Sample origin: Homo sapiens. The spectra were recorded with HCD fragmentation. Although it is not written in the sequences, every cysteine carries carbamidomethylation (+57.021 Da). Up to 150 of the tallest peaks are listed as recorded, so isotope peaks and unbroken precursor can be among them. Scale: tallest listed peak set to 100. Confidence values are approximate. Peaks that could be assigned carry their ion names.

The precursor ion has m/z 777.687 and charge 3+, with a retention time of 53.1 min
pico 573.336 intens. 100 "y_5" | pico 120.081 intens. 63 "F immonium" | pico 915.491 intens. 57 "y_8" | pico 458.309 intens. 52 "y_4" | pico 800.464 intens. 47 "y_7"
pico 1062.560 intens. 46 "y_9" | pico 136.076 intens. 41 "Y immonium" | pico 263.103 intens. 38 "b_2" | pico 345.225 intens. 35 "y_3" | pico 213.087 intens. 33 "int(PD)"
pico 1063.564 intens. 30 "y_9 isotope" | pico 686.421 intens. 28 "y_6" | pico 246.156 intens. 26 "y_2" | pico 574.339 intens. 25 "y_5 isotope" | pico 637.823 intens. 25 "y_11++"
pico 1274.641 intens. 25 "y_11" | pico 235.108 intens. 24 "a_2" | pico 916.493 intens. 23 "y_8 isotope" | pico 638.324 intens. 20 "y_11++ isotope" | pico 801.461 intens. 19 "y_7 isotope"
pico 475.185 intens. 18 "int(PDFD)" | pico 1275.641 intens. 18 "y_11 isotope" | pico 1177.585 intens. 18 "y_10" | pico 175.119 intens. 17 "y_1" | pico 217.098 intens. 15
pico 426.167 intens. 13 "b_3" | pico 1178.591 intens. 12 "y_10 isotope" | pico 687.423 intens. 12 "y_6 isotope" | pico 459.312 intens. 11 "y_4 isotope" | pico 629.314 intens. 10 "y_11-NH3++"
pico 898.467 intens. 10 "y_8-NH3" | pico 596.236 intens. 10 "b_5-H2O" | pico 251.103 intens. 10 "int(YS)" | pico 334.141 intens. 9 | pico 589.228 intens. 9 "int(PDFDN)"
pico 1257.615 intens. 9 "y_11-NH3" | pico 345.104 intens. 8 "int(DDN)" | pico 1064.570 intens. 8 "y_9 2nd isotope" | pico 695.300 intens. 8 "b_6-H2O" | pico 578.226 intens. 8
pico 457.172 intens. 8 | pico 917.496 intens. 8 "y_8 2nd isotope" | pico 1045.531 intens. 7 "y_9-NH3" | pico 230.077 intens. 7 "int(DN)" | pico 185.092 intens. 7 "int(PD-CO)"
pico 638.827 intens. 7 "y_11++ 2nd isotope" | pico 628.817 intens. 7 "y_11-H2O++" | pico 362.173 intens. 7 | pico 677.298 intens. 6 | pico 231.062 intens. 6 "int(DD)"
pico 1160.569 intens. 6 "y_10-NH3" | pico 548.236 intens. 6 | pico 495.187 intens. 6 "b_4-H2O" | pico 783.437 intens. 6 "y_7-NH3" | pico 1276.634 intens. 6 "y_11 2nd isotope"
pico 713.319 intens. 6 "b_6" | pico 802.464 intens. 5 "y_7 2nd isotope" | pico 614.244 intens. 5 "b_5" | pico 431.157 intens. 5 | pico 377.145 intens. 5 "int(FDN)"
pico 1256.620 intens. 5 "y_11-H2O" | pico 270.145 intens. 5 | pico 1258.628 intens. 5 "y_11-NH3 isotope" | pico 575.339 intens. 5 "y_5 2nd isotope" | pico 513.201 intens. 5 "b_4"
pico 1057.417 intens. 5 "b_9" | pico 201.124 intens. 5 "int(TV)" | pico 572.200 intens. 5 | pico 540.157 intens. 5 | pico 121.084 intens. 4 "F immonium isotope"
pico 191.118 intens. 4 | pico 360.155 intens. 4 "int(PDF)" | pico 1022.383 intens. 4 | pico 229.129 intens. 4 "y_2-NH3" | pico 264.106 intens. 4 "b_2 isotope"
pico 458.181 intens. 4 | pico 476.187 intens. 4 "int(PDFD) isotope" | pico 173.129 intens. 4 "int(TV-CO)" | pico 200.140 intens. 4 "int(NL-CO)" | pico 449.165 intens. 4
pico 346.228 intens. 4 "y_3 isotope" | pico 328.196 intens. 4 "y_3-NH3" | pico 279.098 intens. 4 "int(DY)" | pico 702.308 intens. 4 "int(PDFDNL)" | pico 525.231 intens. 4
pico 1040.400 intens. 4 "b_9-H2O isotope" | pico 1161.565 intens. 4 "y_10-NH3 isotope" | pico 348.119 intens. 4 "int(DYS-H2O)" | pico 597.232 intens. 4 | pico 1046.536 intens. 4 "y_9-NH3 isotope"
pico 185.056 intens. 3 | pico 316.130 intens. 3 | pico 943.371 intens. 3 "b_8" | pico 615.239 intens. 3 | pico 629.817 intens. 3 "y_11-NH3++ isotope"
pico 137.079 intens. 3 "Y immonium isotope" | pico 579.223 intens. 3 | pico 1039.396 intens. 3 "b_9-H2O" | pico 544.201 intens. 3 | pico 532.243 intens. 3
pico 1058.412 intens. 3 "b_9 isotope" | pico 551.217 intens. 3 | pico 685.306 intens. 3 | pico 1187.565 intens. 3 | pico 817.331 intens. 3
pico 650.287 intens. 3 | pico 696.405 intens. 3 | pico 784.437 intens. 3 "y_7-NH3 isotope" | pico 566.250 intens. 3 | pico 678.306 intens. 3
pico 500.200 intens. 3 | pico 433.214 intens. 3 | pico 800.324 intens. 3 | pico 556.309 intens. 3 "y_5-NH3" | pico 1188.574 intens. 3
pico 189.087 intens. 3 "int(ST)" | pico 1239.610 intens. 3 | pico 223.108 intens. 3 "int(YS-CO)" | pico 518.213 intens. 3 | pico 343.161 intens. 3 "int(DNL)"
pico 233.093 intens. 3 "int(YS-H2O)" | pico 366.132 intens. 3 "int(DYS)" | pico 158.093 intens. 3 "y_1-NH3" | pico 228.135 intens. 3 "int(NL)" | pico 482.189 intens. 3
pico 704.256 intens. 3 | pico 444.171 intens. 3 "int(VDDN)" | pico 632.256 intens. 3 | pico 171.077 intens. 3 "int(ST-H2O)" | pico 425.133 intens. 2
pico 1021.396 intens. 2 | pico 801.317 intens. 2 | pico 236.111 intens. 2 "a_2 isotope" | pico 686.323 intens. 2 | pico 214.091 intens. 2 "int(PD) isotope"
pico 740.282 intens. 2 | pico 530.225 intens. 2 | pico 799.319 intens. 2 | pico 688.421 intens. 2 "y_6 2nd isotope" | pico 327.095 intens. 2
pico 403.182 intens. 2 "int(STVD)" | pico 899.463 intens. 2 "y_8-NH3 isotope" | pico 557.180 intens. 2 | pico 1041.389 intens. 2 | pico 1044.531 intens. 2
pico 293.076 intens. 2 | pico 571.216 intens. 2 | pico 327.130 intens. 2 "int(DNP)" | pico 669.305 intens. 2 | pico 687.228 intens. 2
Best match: FDYSTVDDNPDFDNLDIVAR
Estimated confidence: 99%
Modified residues: none
Molecular formula: C102H147N25O38
Cleavages seen: 17 of 19
Protein: Coiled-coil domain-containing protein 97 (CCDC97, Q96F63)
Position in protein: 301-320
Protein's organism: Homo sapiens
Stretches of unproven order: F1-D2